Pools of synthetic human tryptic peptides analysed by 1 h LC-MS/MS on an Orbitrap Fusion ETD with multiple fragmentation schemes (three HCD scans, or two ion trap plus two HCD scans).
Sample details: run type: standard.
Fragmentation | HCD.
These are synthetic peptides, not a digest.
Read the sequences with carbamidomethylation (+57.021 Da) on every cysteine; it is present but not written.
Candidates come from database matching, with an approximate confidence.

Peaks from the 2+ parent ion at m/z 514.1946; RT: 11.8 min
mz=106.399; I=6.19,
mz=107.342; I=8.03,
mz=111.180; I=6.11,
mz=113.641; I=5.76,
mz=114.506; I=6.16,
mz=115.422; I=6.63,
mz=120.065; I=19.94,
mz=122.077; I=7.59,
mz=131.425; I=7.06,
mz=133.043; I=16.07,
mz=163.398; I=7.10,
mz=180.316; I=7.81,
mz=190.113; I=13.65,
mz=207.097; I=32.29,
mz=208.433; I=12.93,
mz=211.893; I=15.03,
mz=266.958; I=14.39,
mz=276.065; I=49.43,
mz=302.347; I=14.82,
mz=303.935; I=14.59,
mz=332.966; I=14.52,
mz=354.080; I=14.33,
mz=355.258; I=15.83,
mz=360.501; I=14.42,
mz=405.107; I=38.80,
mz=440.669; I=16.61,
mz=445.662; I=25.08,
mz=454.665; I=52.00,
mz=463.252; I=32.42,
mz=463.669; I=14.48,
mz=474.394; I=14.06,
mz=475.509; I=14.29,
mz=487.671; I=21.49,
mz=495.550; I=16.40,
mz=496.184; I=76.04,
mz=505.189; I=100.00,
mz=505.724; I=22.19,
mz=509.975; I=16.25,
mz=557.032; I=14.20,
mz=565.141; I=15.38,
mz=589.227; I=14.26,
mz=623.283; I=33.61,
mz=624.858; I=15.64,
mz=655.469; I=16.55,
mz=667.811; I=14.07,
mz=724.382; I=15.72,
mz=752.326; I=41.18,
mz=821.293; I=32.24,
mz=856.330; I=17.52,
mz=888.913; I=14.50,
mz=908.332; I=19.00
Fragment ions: 120.07 y1 +T; 207.10 y2 +S; 463.25 y5 +GKA; 623.28 y6 +C; 752.33 y7 +E; 276.07 b2 +CD; 405.11 b3 +E; 565.14 b4 +C; 821.29 b7 +GKA; 908.33 b8 +S; 454.67 b8^2+; 445.66 b8-18^2+; 133.04 a1; 505.19 parent-18^2+
Candidate peptides:
1. CDECGKAST: 99%
Modified residues: only the fixed ones | Chemical formula: C37H62N12O18S2 | Theoretical neutral mass: 1026.3746 Da | Precursor mass error: +0.0 ppm | Observed mass: 1026.375 Da | Order not shown by the fragments: C1-D2, G5-A7